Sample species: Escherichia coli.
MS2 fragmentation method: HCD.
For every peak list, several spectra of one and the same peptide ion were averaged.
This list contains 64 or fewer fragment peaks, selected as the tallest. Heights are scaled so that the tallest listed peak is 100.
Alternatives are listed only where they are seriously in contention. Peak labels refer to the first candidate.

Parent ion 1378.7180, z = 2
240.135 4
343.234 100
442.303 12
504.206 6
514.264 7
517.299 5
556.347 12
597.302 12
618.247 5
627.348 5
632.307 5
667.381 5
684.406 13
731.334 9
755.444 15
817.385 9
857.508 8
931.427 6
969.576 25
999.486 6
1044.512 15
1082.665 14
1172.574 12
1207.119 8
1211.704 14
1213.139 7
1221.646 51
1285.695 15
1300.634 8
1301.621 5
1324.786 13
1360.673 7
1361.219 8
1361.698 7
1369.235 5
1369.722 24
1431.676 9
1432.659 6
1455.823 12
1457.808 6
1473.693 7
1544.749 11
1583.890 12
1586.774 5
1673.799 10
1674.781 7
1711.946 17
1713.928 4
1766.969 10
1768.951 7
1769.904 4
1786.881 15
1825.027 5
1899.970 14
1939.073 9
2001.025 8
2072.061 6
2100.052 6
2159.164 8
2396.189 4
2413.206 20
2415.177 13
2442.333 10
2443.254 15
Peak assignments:
y3	343.23
y4	442.30
y5	556.35
y6	684.41
y7	755.44
y9	969.58
y10	1082.67
y11	1211.70
y12	1324.79
y13	1455.82
y14	1583.89
y15	1711.95
y16	1825.03
y22	2443.25
b6	597.30
b8	817.39
b12	1301.62
b13	1432.66
b15	1674.78
y6-NH3	667.38
y22-H2O++	1213.14
b22-H2O	2396.19
precursor-H2O++	1369.72
internal-PGEGY	504.21
Likeliest peptide: GQKPGEGYN[Deamidated]IQQMLEILTAQNVPVK
Reliability: firm
Mods: deamidation on N9
Molecular formula: C121H198N32O39S
Calculated mass: 2755.4215 Da
Cleavages seen: 16 of 24
Protein match: Protein YchN (ychN, P0AB52)
Residues: 52-76
Protein's organism: Escherichia coli
Stretches of unproven order: G1-K3, P4-E6, G7-Y8, L17-T18, P23-K25